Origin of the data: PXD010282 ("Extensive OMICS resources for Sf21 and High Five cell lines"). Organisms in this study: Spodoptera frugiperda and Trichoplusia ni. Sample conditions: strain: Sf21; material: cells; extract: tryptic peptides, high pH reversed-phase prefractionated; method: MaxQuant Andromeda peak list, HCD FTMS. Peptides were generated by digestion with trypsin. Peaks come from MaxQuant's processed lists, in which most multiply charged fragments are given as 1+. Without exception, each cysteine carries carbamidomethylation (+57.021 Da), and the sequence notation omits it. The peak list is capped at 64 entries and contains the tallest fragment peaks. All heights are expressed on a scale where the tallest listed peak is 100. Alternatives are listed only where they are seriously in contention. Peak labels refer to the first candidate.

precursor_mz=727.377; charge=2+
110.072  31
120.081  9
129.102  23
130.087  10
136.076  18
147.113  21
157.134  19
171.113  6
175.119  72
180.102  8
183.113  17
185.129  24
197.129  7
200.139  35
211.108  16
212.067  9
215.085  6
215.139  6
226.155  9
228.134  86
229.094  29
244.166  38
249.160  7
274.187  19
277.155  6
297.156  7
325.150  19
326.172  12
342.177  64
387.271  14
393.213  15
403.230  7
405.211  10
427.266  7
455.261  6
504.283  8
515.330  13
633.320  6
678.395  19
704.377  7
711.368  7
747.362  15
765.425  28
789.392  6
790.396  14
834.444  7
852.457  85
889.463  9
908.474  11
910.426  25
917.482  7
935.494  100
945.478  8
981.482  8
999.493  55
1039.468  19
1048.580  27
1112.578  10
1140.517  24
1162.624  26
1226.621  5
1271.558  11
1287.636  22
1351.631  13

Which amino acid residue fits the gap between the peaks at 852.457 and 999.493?
Observed 147.036, residue mass 147.035, matched to methionine (M) with oxidation.

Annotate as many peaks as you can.
Y immonium 136.076; y1 175.119; a2 200.139; b2-NH3 211.108; b2 228.134; int. NN 229.094; y2 274.187; b3-NH3 325.150; b3 342.177; y3 387.271; int. YQI 405.211; a4 427.266; b4 455.261; int. YQIV 504.283; y4 515.330; y5 678.395; y6 765.425; y7-H2O 834.444; y7 852.457; y8-CH4SO 935.494; y8-H2O 981.482; y8 999.493; y9-CH4SO 1048.580; y9 1112.578; y10-CH4SO 1162.624; y10 1226.621

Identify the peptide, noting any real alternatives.
* INNIM(ox)SSYQIVR, probability 0.99

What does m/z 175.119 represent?
m/z 175.119 is y1: the last residue (R), charge 1+.

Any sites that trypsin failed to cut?
Missed sites: 0.